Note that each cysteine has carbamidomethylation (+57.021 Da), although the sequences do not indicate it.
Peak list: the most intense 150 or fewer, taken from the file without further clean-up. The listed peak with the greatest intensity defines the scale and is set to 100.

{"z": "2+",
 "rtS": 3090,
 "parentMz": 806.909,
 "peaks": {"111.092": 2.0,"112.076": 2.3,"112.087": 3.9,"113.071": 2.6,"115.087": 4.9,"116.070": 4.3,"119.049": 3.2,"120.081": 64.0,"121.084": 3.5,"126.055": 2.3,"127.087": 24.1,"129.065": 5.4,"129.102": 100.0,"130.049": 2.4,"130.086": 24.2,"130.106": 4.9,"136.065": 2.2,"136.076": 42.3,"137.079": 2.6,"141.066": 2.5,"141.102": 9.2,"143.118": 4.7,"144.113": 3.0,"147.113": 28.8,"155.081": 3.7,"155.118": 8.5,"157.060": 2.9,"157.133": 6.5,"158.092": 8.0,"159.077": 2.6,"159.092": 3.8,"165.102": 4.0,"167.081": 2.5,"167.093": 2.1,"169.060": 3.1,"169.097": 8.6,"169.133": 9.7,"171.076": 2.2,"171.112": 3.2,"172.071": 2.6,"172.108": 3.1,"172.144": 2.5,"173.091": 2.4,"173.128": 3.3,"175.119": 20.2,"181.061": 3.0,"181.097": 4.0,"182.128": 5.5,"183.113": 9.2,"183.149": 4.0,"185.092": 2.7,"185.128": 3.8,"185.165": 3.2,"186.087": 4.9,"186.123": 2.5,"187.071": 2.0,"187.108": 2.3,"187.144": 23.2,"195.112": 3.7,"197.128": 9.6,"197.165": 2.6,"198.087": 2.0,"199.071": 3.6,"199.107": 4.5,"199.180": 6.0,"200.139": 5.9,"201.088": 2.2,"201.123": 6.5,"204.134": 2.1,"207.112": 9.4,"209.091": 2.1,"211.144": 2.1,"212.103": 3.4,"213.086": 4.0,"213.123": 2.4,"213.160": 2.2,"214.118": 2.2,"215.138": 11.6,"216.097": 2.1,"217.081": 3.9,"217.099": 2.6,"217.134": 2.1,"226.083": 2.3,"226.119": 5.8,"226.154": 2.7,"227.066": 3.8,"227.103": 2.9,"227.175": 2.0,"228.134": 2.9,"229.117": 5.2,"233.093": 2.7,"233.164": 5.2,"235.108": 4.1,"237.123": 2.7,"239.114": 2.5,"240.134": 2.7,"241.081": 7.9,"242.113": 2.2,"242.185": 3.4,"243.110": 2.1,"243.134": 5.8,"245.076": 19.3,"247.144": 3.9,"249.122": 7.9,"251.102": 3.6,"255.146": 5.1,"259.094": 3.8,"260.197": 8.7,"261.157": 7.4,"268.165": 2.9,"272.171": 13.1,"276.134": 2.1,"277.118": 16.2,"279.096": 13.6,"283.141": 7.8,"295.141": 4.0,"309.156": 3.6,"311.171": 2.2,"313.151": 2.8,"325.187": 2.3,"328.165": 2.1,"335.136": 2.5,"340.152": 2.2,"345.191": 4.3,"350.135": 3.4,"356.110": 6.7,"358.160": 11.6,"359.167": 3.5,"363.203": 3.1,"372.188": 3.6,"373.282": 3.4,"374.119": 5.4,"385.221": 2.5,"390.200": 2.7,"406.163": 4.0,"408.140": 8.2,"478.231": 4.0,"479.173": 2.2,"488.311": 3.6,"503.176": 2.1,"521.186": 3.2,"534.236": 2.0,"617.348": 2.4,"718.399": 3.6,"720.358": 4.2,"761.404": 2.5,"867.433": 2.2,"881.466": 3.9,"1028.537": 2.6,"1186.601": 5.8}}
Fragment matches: 147.113 y1; 260.197 y2; 373.282 y3; 488.311 y4; 617.348 y5; 200.139 b2; 363.203 b3; 478.231 b4; 720.358 b6; 867.433 b7; 129.102 y1-H2O; 130.086 y1-NH3; 242.185 y2-H2O; 182.128 b2-H2O; 183.113 b2-NH3; 345.191 b3-H2O; 172.144 a2; 340.152 DEL-H2O internal; 350.135 AYD internal; 356.110 EED-H2O internal; 358.160 DEL internal; 374.119 EED internal; 390.200 ELF internal; 406.163 FEE internal; 408.140 YDE internal; 521.186 FEED internal; 120.081 F immonium; 136.076 Y immonium; 121.084 F immonium isotope; 130.106 y1-H2O isotope; 137.079 Y immonium isotope; 359.167 DEL internal isotope
Match: KAYDELFEEDLLK (99%)
Mods: none | Formula: C74H113N15O25 | Explained intensity: 41% | Cleavages seen: 10 of 12 | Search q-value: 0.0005 | Measured neutral mass: 1611.803 Da | Order not shown by the fragments: K1-A2, E5-L6

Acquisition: The enzyme used for digestion was trypsin. Ion dissociation was performed by HCD.